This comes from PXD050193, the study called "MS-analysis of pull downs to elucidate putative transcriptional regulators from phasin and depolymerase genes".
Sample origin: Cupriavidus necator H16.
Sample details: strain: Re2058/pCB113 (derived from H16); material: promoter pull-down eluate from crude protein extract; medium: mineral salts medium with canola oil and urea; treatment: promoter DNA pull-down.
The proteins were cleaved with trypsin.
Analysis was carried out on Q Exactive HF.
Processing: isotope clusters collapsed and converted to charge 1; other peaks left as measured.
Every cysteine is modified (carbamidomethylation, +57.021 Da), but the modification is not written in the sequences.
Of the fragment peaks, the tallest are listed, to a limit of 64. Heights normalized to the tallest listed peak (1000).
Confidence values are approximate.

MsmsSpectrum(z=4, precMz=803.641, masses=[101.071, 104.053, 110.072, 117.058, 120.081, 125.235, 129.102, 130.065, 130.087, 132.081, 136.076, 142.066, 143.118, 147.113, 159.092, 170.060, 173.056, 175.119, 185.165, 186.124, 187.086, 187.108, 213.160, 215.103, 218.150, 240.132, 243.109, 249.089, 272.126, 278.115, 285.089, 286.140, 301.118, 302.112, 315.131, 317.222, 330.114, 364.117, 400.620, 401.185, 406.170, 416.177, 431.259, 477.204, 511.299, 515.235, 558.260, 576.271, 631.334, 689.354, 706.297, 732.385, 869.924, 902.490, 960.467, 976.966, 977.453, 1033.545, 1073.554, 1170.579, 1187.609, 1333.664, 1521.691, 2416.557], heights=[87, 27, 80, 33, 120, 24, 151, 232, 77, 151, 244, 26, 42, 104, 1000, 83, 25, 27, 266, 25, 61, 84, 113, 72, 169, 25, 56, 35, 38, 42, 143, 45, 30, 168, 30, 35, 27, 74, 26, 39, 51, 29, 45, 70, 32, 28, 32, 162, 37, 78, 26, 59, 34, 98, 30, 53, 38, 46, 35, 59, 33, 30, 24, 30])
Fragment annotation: {"imm. W": 159.092, "a2": 185.165, "imm. Y": 136.076, "y2": 218.150, "internal WD": 302.112, "b5": 576.271, "y1-H2O": 129.102, "b2": 213.160, "y1": 147.113, "y9": 902.490, "imm. Q": 101.071, "internal VD-CO": 187.108, "imm. H": 110.072, "b6": 689.354, "y1-NH3": 130.087, "internal DTM[Oxidation]": 364.117, "internal VD": 215.103, "internal DTM[Oxidation]I": 477.204, "y11": 1170.579, "y7": 732.385, "internal NQ": 243.109, "y17(2+)": 976.966, "internal YNQ": 406.170, "y10": 1033.545, "internal DGL": 286.140, "y4": 431.259, "internal YN": 278.115, "internal WDV": 401.185, "internal VDG": 272.126, "y6": 631.334, "b10": 1073.554, "internal TM[Oxidation]": 249.089, "y3": 317.222, "y15(2+)": 869.924, "b5-H2O": 558.260, "b9": 960.467, "y12": 1333.664, "internal AEN": 315.131, "internal TAEN": 416.177, "imm. M": 104.053, "internal DG": 173.056}
Top hit: LVDTM[Oxidation]IVDGLWDVYNQYHMGITAENVAK, 50%; alternatively LVDTM[Oxidation]LVDGLWDVYNQYHMGITAENVAK, 50%
Neutral mass: 3210.535 Da